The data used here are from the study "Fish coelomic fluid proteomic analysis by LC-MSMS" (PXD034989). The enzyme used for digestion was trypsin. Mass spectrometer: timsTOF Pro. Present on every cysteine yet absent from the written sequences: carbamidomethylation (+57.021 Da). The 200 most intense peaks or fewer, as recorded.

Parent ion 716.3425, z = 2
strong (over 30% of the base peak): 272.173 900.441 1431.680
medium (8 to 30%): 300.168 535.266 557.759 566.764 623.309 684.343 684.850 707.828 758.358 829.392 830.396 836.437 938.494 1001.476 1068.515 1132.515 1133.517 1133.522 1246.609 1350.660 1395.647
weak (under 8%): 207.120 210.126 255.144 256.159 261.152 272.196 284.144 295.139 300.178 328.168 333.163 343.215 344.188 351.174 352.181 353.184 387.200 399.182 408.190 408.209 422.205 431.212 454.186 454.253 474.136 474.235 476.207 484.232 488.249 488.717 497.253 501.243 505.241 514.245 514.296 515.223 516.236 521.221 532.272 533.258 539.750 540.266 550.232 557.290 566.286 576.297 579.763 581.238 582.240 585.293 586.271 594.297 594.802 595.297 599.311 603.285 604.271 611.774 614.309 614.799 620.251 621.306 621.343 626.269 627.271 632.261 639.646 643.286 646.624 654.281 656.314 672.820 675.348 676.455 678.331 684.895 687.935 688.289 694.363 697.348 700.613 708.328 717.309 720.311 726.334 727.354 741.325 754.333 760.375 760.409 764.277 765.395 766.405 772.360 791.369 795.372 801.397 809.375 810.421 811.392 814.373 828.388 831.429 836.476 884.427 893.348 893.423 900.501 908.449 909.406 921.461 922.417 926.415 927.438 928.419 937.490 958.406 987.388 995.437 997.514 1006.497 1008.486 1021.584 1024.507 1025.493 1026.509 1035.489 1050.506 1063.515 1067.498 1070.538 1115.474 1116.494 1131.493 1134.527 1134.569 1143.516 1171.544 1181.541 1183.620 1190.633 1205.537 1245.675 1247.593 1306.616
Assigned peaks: 1431.680 = precursor; 900.441 = y8; 272.173 = a2; 1001.476 = y9; 684.850 = precursor-CH4SO^2 13C; 1132.515 = y10; 623.309 = y11^2; 1068.515 = y10-CH4SO; 684.343 = precursor-CH4SO^2; 1133.517 = y10 13C; 829.392 = y7; 300.168 = b2; 758.358 = y6; 1133.522 = y10 13C; 566.764 = y10^2; 707.828 = precursor-NH3^2; 836.437 = y8-CH4SO; 830.396 = y7 13C; 557.759 = y10-H2O^2; 431.212 = b3; 501.243 = y9^2; 408.190 = y3; 811.392 = b7; 614.799 = y11-NH3^2; 708.328 = precursor-NH3^2 13C; 586.271 = b10^2; 621.306 = y5; 765.395 = y7-CH4SO; 514.245 = b4-H2O; 656.314 = b6-H2O; 604.271 = y5-NH3; 614.309 = y11-H2O^2; 1115.474 = y10-NH3; 351.174 = internal-HNV; 261.152 = y2; 694.363 = y6-CH4SO; 603.285 = b5; 643.286 = b11^2; 1006.497 = b9-H2O; 741.325 = y6-NH3; 585.293 = b5-H2O; 1171.544 = b10; 1134.527 = y10 13C2; 1024.507 = b9
Sequence: WIMTAAHNVM[Oxidation]NK
Probability correct: 0.99
Theoretical neutral mass: 1430.6799 Da
Mass error: -6.6 ppm
Explained intensity: 60%
Protein match: Vitamin K-dependent protein C (c1r, A0A8C9YN25)
Position in protein: 516-527
Neutral mass: 1430.670 Da